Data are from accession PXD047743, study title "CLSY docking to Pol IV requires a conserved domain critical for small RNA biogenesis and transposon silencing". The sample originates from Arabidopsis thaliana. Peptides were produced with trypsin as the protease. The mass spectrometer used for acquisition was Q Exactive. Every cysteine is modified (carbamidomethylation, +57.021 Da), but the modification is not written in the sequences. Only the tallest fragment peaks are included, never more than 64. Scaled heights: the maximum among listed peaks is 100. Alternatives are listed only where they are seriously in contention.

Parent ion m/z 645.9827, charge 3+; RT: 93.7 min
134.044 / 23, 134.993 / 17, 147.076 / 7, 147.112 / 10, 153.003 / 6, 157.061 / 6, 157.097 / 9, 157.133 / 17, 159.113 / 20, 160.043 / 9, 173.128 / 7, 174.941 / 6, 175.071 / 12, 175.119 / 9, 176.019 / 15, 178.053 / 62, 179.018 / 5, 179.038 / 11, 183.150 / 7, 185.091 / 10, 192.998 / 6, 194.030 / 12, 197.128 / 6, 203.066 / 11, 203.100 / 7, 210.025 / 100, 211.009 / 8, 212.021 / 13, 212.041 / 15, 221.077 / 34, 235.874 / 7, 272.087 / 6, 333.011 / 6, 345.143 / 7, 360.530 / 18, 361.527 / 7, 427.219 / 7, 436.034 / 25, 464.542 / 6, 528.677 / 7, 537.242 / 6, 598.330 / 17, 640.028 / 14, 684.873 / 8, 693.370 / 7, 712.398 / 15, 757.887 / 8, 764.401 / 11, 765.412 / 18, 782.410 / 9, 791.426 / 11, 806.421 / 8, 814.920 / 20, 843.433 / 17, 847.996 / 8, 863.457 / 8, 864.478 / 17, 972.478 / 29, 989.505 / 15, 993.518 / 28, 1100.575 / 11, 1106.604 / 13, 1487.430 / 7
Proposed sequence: ALERLEMEKLATAGDSSD - 90%
Modifications: none
Elemental formula: C79H134N22O32S
Calculated monoisotopic mass: 1934.9255 Da
Precursor mass error: +0.4 ppm
Intensity explained: 24%
Backbone bonds with an ion: 8 of 17
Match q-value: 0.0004
Precursor neutral mass: 1934.926 Da
Order not fixed by the main ion series: A1-E6, L10-T12, A13-D15
Ions assigned:
  134.044 y1
  221.077 y2
  712.398 b6
  843.433 b7
  972.478 b8
  1100.575 b9
  693.370 b12 2+
  814.920 b15 2+
  203.066 y2-H2O
  598.330 b10-H2O 2+
  684.873 b12-NH3 2+
  157.133 a2
  345.143 internal TAGD